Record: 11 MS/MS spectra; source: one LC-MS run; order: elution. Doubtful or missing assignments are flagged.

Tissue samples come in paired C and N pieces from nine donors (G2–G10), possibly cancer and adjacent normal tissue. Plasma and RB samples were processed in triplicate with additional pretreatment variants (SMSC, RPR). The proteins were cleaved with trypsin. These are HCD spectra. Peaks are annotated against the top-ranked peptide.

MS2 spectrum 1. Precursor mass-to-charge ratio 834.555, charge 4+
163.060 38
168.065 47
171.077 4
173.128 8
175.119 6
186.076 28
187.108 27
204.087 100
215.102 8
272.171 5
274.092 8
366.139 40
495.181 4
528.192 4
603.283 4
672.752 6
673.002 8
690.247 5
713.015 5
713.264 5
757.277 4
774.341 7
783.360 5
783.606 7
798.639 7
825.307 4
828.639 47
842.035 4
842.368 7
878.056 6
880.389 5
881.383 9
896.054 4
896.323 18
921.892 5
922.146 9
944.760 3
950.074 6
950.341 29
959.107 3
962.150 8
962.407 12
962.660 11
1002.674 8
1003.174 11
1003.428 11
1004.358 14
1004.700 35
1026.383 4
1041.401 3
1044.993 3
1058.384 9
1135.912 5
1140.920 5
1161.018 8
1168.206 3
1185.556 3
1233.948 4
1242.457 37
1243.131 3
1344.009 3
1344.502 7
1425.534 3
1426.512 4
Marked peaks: 175.119: y1 +R; 495.181: y3 +C(cam)C(cam); 215.102: b2 +DV; 690.247: b6; 713.264: b12-H2O^2+; 187.108: a2; 168.065: oxonium HexNAc-2H2O; 186.076: oxonium HexNAc-H2O; 204.087: oxonium HexNAc; 366.139: oxonium HexHexNAc; 528.192: oxonium Hex2HexNAc; 713.015: Y3^4+; 828.639: Y1^3+; 896.323: Y2^3+; 950.341: Y3^3+; 1004.358: Y4^3+; 1058.384: Y5^3+; 1140.920: Y0^2+; 1242.457: Y1^2+; 1344.009: Y2^2+; 1004.700: Y4^3+ M+1; 1344.502: Y2^2+ M+1
First choice: DVEC(cam)GEGHFC(cam)HDNQTC(cam)C(cam)R plus an N-glycan near 1054 Da; its composition is open
Probability: 0.90

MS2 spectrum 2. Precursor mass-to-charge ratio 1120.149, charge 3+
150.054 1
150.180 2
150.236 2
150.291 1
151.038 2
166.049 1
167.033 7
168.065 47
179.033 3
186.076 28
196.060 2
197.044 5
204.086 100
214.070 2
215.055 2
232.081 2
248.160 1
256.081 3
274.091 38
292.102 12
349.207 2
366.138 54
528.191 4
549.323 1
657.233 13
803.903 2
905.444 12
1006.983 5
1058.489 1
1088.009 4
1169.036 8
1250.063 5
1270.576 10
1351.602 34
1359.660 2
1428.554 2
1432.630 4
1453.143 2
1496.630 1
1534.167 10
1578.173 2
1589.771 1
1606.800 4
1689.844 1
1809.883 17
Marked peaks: 248.160: y2 +TK; 349.207: y3 +T; 549.323: y5 +SL; 1058.489: b10; 1359.660: b13 +SLT; 168.065: oxonium HexNAc-2H2O; 186.076: oxonium HexNAc-H2O; 204.086: oxonium HexNAc; 274.091: oxonium NeuAc-H2O; 292.102: oxonium NeuAc; 366.138: oxonium HexHexNAc; 528.191: oxonium Hex2HexNAc; 657.233: oxonium HexHexNAcNeuAc; 803.903: Y0^2+; 905.444: Y1^2+; 1006.983: Y2^2+; 1088.009: Y3^2+; 1169.036: Y4^2+; 1250.063: Y5^2+; 1606.800: Y0; 1809.883: Y1
First choice: FVEGSHN(HexNAc4Hex4NeuAc1)STVSLTTK
Probability: 0.90

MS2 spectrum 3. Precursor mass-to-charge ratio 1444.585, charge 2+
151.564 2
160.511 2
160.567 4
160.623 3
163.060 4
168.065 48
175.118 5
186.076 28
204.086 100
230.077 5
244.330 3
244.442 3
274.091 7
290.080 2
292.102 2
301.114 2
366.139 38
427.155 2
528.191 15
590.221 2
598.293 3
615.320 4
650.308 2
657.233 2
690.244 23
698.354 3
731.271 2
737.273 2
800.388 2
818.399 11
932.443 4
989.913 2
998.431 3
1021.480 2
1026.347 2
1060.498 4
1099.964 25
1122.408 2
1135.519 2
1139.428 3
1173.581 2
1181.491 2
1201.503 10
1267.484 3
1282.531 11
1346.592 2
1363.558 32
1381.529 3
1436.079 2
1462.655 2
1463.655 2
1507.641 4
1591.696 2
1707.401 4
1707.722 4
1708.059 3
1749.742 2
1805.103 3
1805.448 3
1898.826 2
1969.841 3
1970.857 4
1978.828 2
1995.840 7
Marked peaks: 175.118: y1 +R; 615.320: y6; 230.077: b2 +ND; 301.114: b3 +A; 737.273: b7; 1026.347: b9 +C(cam)E; 1139.428: b10 +I; 1267.484: b11 +Q; 1381.529: b12 +N; 598.293: y6-NH3; 1749.742: y16-NH3; 427.155: b5-H2O; 590.221: b6-H2O; 1122.408: b10-NH3; 168.065: oxonium HexNAc-2H2O; 186.076: oxonium HexNAc-H2O; 204.086: oxonium HexNAc; 366.139: oxonium HexHexNAc; 528.191: oxonium Hex2HexNAc; 998.431: Y0^2+; 1099.964: Y1^2+; 1201.503: Y2^2+; 1282.531: Y3^2+; 1363.558: Y4^2+; 1995.840: Y0; 290.080: internal EC(cam)
First choice: NDAGSYEC(cam)EIQNPASANR carrying about 892 Da of N-glycan of unsettled composition
Probability: 0.90

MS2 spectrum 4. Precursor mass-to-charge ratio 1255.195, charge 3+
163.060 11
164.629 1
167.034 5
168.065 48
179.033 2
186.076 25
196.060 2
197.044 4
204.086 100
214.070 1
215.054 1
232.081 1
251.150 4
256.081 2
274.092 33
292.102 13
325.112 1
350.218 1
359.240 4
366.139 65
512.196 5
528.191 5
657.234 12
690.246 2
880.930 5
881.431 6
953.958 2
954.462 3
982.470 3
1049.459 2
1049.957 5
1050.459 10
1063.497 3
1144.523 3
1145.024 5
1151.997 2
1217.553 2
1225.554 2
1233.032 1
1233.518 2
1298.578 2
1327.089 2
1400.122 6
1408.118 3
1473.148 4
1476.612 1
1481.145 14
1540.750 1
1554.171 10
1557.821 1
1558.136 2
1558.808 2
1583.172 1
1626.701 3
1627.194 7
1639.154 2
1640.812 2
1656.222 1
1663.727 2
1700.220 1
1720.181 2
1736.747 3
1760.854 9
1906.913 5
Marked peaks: 359.240: y3 +ALR; 251.150: b2 +LH; 350.218: b3 +V; 168.065: oxonium HexNAc-2H2O; 186.076: oxonium HexNAc-H2O; 204.086: oxonium HexNAc; 274.092: oxonium NeuAc-H2O; 292.102: oxonium NeuAc; 366.139: oxonium HexHexNAc; 512.196: oxonium HexHexNAcFuc; 528.191: oxonium Hex2HexNAc; 657.234: oxonium HexHexNAcNeuAc; 880.930: Y1^2+; 953.958: Y1+Fuc^2+; 982.470: Y2^2+; 1063.497: Y3^2+; 1144.523: Y4^2+; 1225.554: Y5^2+; 1760.854: Y1; 1906.913: Y1+Fuc; 881.431: Y1^2+ M+1; 954.462: Y1+Fuc^2+ M+1; 1145.024: Y4^2+ M+1
First choice: LHVGNYNGTAGDALR, glycosylated (about 2206 Da of glycan, composition uncertain)
Probability: 0.90

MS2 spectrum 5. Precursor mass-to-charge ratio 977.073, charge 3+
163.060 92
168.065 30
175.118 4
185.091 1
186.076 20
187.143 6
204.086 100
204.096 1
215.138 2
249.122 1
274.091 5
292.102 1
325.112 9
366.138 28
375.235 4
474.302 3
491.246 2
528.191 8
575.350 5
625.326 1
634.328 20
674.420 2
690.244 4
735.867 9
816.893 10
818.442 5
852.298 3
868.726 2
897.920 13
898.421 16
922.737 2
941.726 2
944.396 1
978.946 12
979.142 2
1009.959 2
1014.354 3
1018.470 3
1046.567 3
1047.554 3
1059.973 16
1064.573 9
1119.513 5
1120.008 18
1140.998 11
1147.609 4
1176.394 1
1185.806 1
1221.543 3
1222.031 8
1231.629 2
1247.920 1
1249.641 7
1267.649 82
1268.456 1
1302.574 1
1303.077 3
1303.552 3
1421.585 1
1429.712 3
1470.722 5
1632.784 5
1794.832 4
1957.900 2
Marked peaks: 175.118: y1 +R; 375.235: y3 +TV; 474.302: y4 +V; 575.350: y5 +T; 674.420: y6 +V; 249.122: a2; 168.065: oxonium HexNAc-2H2O; 186.076: oxonium HexNAc-H2O; 204.086: oxonium HexNAc; 366.138: oxonium HexHexNAc; 528.191: oxonium Hex2HexNAc; 634.328: Y1^2+; 735.867: Y2^2+; 816.893: Y3^2+; 897.920: Y4^2+; 978.946: Y5^2+; 1064.573: Y0; 1267.649: Y1; 1470.722: Y2; 1632.784: Y3; 1794.832: Y4; 898.421: Y4^2+ M+1
First choice: EFNVTVTVR plus an N-glycan near 1865 Da; its composition is open
Probability: 0.90

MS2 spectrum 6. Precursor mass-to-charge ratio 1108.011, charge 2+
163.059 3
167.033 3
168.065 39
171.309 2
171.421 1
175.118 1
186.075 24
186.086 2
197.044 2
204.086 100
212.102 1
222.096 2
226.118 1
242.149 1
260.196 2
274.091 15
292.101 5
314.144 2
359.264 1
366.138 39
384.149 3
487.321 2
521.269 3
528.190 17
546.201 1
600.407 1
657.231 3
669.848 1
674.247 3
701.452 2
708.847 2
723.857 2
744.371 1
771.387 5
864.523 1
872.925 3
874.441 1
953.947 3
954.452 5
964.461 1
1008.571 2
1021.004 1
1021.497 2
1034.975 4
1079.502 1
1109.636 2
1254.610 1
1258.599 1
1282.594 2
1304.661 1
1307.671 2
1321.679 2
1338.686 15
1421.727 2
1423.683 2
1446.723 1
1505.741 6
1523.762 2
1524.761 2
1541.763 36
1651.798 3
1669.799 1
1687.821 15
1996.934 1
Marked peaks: 260.196: y2 +IK; 359.264: y3 +V; 487.321: y4 +Q; 600.407: y5 +L; 701.452: y6 +T; 864.523: y7 +Y; 1008.571: y9 +GS; 1109.636: y10 +T; 1079.502: b10; 168.065: oxonium HexNAc-2H2O; 186.075: oxonium HexNAc-H2O; 204.086: oxonium HexNAc; 366.138: oxonium HexHexNAc; 528.190: oxonium Hex2HexNAc; 669.848: Y0^2+; 771.387: Y1^2+; 872.925: Y2^2+; 953.947: Y3^2+; 1034.975: Y4^2+; 1338.686: Y0; 1541.763: Y1; 1687.821: Y1+Fuc; 242.149: internal LQ; 954.452: Y3^2+ M+1
First choice: NDTGSYTLQVIK with an N-glycan of about 876 Da, composition not settled
Probability: 0.90

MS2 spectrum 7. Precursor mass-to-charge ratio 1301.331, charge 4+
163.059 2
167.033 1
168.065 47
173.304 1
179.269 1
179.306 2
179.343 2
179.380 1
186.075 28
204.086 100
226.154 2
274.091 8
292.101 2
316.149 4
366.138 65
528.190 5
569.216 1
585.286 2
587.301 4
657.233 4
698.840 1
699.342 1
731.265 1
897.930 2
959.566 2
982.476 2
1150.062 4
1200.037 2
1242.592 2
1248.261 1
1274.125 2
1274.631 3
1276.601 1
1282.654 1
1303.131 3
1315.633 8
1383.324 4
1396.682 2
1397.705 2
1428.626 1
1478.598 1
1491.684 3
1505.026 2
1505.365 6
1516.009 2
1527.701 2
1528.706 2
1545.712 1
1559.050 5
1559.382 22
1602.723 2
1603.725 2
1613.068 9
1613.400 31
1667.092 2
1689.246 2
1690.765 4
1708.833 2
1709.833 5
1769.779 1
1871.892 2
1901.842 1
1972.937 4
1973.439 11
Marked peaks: none made
First choice: no confident match

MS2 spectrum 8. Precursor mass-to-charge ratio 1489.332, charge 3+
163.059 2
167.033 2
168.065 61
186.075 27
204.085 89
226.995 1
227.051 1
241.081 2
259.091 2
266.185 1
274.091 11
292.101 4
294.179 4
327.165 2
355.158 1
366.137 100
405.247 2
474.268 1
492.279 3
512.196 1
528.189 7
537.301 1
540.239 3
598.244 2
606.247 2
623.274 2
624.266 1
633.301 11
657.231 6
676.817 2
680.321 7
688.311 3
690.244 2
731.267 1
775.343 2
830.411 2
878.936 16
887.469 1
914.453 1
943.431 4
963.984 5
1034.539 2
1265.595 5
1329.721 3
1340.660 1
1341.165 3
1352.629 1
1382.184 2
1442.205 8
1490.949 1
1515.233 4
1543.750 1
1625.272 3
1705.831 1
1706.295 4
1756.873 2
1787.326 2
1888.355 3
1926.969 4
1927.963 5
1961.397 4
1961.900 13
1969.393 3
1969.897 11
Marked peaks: none made
First choice: unidentified

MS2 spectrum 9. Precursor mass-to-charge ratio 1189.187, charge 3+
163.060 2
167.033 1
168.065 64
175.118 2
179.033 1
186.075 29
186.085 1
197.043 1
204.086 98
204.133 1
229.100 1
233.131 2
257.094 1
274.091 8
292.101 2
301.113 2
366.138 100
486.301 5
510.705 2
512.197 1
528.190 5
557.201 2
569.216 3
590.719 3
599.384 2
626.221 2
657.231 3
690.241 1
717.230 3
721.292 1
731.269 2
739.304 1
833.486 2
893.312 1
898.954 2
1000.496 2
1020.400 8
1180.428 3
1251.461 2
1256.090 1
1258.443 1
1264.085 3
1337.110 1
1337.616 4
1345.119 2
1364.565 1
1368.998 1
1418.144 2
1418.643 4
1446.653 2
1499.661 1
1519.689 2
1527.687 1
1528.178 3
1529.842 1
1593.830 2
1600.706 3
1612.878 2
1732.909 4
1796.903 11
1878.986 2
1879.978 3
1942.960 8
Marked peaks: 175.118: y1 +R; 486.301: y4 +PTL; 599.384: y5 +L; 833.486: y7 +SF; 233.131: a2; 168.065: oxonium HexNAc-2H2O; 186.075: oxonium HexNAc-H2O; 204.086: oxonium HexNAc; 366.138: oxonium HexHexNAc; 512.197: oxonium HexHexNAcFuc; 528.190: oxonium Hex2HexNAc; 898.954: Y1^2+; 1000.496: Y2^2+; 1593.830: Y0; 1796.903: Y1; 1942.960: Y1+Fuc; 301.113: internal ENG
First choice: M(ox)IENGSLSFLPTLR plus an N-glycan near 1972 Da; its composition is open
Probability: 0.90

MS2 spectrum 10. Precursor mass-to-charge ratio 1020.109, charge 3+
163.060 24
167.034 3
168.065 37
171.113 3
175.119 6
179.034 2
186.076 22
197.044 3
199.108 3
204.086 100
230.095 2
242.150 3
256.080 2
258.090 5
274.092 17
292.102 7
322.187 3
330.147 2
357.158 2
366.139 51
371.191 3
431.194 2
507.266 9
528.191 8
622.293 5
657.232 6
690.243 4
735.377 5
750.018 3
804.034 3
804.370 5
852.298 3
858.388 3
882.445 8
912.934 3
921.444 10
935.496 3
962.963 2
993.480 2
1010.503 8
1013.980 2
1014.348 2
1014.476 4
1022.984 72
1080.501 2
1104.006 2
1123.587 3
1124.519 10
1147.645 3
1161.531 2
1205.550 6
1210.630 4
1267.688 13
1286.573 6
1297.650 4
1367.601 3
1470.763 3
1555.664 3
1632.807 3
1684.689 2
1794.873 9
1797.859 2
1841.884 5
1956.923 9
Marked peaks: 175.119: y1 +R; 322.187: y2 +F; 507.266: y4 +NA; 622.293: y5 +D; 735.377: y6 +L; 882.445: y7 +F; 1010.503: y8 +Q; 1123.587: y9 +I; 1297.650: y11 +SS; 199.108: b2 +TP; 330.147: b3 +M; 431.194: b4 +T; 993.480: y8-NH3; 171.113: a2; 168.065: oxonium HexNAc-2H2O; 186.076: oxonium HexNAc-H2O; 204.086: oxonium HexNAc; 366.139: oxonium HexHexNAc; 528.191: oxonium Hex2HexNAc; 750.018: Y2^3+; 804.034: Y3^3+; 921.444: Y0^2+; 1022.984: Y1^2+; 1124.519: Y2^2+; 1205.550: Y3^2+; 1286.573: Y4^2+; 1367.601: Y5^2+; 1841.884: Y0; 242.150: internal IQ; 804.370: Y3^3+ M+1
First choice: TPMTNSSIQFLDNAFR carrying about 1216 Da of N-glycan of unsettled composition
Probability: 0.90

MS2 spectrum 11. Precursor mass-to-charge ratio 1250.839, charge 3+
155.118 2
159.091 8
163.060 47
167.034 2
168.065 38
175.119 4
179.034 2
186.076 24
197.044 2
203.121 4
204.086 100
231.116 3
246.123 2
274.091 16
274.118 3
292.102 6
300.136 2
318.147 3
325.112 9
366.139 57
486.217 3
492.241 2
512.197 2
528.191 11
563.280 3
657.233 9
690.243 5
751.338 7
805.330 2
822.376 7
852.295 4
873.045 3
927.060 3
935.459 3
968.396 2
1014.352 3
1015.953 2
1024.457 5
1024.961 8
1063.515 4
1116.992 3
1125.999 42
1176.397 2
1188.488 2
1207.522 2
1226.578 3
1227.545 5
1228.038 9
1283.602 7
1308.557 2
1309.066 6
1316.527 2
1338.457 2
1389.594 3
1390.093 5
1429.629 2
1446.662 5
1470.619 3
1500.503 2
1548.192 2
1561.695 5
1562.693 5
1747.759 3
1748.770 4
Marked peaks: 175.119: y1 +R; 246.123: y4^2+ +MAN; 231.116: b2 +VM; 318.147: b3 +S; 805.330: b6 +WWD; 968.396: b7 +Y; 1188.488: b9 +GY; 1316.527: b10 +Q; 1429.629: b11 +I; 300.136: b3-H2O; 486.217: b4-H2O; 203.121: a2; 168.065: oxonium HexNAc-2H2O; 186.076: oxonium HexNAc-H2O; 204.086: oxonium HexNAc; 366.139: oxonium HexHexNAc; 528.191: oxonium Hex2HexNAc; 1024.457: Y0^2+; 1125.999: Y1^2+; 1227.545: Y2^2+; 1308.557: Y3^2+; 1389.594: Y4^2+; 1470.619: Y5^2+; 274.118: internal SW; 159.091: imm W; 1024.961: Y0^2+ M+1; 1228.038: Y2^2+ M+1; 1309.066: Y3^2+ M+1; 1390.093: Y4^2+ M+1
First choice: VMSWWDYGYQIAGMANR with an N-glycan of about 1703 Da, composition not settled
Probability: 0.90